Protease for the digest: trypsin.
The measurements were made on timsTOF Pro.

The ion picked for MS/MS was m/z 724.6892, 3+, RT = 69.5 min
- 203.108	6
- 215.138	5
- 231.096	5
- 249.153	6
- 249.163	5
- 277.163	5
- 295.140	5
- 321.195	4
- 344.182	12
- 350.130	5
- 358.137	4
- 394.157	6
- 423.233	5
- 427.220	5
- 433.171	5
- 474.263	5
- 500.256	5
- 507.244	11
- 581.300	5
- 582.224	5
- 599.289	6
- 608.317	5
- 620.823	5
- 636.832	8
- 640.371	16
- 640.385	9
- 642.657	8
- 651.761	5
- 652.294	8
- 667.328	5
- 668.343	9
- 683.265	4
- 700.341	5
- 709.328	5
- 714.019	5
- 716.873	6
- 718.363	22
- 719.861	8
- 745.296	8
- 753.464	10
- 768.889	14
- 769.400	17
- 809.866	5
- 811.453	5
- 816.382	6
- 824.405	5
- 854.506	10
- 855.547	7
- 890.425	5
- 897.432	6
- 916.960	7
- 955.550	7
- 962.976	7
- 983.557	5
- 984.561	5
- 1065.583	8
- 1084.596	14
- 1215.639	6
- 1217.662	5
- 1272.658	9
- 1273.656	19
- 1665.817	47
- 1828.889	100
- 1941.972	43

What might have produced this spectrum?
TEIYETYGMTETITHIAAK (firm)

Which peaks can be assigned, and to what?
215.138 internal-TI | 231.096 b2 | 344.182 b3 | 394.157 internal-YET | 423.233 internal-THIA | 507.244 b4 | 608.317 y11^2 | 636.832 y12^2 | 640.371 y6 | 718.363 y13^2 | 753.464 y7 | 768.889 y14^2 | 824.405 y15-H2O^2 | 854.506 y8 | 962.976 y17-NH3^2 | 983.557 y9 | 984.561 y9 isotope | 1084.596 y10 | 1215.639 y11 | 1272.658 y12 | 1665.817 y15 | 1828.889 y16 | 1941.972 y17